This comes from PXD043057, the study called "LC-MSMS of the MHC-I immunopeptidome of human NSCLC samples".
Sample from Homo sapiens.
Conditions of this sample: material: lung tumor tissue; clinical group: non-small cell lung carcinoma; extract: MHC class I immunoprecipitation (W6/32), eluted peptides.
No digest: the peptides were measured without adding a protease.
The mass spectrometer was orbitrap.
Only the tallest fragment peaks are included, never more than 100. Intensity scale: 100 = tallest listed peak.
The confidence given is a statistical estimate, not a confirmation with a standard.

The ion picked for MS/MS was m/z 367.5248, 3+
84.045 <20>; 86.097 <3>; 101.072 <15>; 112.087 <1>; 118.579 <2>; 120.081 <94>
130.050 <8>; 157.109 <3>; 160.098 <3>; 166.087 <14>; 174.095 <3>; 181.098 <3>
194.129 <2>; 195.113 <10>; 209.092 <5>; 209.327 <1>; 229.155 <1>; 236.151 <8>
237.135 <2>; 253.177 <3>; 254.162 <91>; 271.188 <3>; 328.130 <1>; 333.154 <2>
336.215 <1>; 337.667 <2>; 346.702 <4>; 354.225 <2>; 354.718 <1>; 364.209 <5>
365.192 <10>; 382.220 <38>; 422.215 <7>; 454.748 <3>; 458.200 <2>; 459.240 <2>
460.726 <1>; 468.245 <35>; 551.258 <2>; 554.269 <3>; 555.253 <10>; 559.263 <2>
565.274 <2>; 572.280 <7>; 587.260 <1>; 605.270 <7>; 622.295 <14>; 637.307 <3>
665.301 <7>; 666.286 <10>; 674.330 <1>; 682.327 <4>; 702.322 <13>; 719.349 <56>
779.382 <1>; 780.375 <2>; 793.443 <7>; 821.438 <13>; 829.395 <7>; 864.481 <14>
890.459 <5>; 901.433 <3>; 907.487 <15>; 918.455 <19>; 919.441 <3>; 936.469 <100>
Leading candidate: RPQPGRENF
Match confidence: 99%
Bonds covered: 7 of 8
Organism: Homo sapiens
Neutral mass: 1099.553 Da
Residues whose order the peaks leave open: R1-P2
Peak annotations: 84.05 (immonium E-H2O), 101.07 (immonium Q), 112.09 (immonium R-NH3), 118.58 (b2-H2O++), 120.08 (immonium F), 166.09 (y1), 236.15 (b2-H2O), 237.14 (b2-NH3), 254.16 (b2), 346.70 (b6++), 354.23 (a3), 364.21 (b3-H2O), 365.19 (b3-NH3), 382.22 (b3), 459.24 (b8-H2O++), 468.25 (b8++), 554.27 (int. PGREN), 565.27 (y4), 605.27 (y5-NH3), 622.30 (y5), 702.32 (y6-NH3), 719.35 (y6), 793.44 (a7), 821.44 (b7), 829.40 (y7-H2O), 918.46 (b8-NH3)